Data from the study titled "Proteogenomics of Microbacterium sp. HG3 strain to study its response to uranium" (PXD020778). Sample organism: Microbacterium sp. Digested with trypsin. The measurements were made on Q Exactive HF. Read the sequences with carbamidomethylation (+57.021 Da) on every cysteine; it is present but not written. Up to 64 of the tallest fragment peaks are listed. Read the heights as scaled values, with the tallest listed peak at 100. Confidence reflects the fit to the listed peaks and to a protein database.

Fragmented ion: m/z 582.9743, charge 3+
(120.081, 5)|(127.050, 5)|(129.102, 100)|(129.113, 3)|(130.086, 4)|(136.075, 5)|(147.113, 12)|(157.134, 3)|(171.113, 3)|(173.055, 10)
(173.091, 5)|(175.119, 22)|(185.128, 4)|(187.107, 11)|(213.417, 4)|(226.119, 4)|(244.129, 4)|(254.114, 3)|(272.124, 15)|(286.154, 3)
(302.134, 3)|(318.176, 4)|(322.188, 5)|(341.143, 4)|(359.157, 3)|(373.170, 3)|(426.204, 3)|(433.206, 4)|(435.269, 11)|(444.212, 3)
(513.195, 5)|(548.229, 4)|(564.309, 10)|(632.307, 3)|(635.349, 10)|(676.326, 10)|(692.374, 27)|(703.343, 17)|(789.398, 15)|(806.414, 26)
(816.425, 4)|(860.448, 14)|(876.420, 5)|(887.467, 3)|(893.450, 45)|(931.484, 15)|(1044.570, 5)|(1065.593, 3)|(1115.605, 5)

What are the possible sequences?
1. KMTAEAALAALKDDGNK	near certain

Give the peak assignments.
129.102 -> y1-H2O+, 130.086 -> y1-NH3+, 147.113 -> y1+, 244.129 -> y2-NH3+, 302.134 -> TAE internal, 318.176 -> y3+, 373.170 -> TAEA internal, 433.206 -> y4+, 548.229 -> y5+, 632.307 -> b6+, 676.326 -> y6+, 703.343 -> b7+, 816.425 -> b8+, 860.448 -> y8+, 887.467 -> b9+, 931.484 -> y9+, 1044.570 -> y10+, 1115.605 -> y11+
Likely co-fragmented peptide: GDVSNGAELFR/2 at m/z 582.79, with 173.055 -> b2+, 175.119 -> y1+, 272.124 -> b3+, 322.188 -> y2+, 359.157 -> b4+, 435.269 -> y3+, 564.309 -> y4+, 635.349 -> y5+, 692.374 -> y6+, 806.414 -> y7+, 893.450 -> y8+